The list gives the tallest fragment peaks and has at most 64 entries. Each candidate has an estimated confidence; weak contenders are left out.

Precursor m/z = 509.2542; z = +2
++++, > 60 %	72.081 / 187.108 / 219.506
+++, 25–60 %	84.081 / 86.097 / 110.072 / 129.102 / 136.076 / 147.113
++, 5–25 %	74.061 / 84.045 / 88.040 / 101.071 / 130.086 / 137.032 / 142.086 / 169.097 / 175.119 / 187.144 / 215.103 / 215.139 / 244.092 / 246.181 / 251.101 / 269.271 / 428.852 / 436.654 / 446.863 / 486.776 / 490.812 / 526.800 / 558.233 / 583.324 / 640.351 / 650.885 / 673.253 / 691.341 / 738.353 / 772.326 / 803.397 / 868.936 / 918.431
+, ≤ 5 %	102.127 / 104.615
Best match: VDYGHAEVK, secure, 99%
Mods: none | Elemental formula: C45H68N12O15 | Monoisotopic mass: 1016.4927 Da | Matched intensity: 57% | Observed mass: 1016.494 Da
Identified fragments:
72.081,Imm-V
84.045,Imm-E-H2O
84.081,Imm-K-NH3
88.040,Imm-D
110.072,Imm-H
129.102,y1-H2O
130.086,y1-NH3
136.076,Imm-Y
147.113,y1
187.108,a2
215.103,b2
246.181,y2
583.324,y5
772.326,b7
803.397,y7
918.431,y8

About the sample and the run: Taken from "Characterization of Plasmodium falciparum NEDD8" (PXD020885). Material from Saccharomyces cerevisiae was analysed. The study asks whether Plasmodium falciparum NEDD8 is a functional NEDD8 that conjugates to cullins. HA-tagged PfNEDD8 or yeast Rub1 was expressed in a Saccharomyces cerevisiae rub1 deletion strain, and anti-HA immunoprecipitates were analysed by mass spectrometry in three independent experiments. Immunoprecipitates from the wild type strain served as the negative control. Sample details: strain: BY4741; material: anti-HA immunoprecipitate of cell lysate; genotype: rub1 deletion expressing HA-tagged P. falciparum NEDD8; treatment: anti-HA immunoprecipitation; medium: YPD; extract: in-gel tryptic digest. Proteolysis was carried out with trypsin. Fragmentation: HCD; instrument: Q Exactive HF.